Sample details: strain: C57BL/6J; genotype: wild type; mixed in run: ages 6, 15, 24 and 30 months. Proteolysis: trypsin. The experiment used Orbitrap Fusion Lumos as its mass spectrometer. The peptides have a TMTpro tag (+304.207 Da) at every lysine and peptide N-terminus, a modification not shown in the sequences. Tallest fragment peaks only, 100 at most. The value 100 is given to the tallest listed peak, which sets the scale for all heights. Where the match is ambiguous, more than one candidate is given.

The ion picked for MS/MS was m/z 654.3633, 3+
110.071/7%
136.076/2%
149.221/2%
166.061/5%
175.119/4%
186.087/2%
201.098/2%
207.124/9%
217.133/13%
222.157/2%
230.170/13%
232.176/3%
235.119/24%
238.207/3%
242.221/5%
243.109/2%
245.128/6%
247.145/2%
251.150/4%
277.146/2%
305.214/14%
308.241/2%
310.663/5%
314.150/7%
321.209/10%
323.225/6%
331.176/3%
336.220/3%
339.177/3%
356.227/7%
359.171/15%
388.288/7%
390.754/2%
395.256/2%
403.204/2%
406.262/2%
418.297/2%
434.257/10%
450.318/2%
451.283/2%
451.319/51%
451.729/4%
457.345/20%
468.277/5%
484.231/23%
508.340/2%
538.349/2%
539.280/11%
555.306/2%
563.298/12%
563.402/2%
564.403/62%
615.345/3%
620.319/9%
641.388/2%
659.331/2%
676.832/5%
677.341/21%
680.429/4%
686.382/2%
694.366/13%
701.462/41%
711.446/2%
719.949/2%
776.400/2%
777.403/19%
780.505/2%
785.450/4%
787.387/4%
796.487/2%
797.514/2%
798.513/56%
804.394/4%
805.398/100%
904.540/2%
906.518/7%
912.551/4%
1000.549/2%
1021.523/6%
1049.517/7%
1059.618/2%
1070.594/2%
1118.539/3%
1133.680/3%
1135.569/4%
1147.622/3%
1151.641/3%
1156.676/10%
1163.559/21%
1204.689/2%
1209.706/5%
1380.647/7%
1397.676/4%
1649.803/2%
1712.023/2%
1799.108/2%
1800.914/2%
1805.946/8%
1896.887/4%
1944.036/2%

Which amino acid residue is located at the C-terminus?
K, that is, lysine.

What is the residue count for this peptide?
Peptide length = 12 residues.

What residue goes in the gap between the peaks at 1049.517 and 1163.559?
The step is 114.042; asparagine (N) has residue mass 114.043 and matches it.

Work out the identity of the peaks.
451.319 (y1) | 564.403 (y2) | 701.462 (y3) | 798.513 (y4) | 912.551 (y5) | 1059.618 (y6) | 1156.676 (y7) | 434.257 (b1) | 563.298 (b2) | 620.319 (b3) | 677.341 (b4) | 805.398 (b5) | 1049.517 (b7) | 1163.559 (b8) | 1397.676 (b10) | 780.505 (y4-H2O) | 659.331 (b4-H2O) | 787.387 (b5-H2O) | 1380.647 (b10-NH3) | 406.262 (a1) | 777.403 (a5) | 1021.523 (a7) | 1135.569 (a8) | 186.087 (internal GQ) | 207.124 (internal PH-CO) | 217.133 (internal PF-CO) | 235.119 (internal PH) | 243.109 (internal GGQ) | 245.128 (internal PF) | 251.150 (internal HL) | 359.171 (internal PFN) | 110.071 (H immonium) | 305.214 (whole tag)

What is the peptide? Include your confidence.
{"EEGGQPFNPHLK": "99%"}

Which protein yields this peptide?
Cytochrome P450 2J5 (Cyp2j5, O54749), residues 172 to 183.

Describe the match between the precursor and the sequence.
The error is +0.9 ppm relative to the theoretical m/z of 654.3627.

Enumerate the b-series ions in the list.
b1, b2, b3, b4, b5, b7, b8 and b10.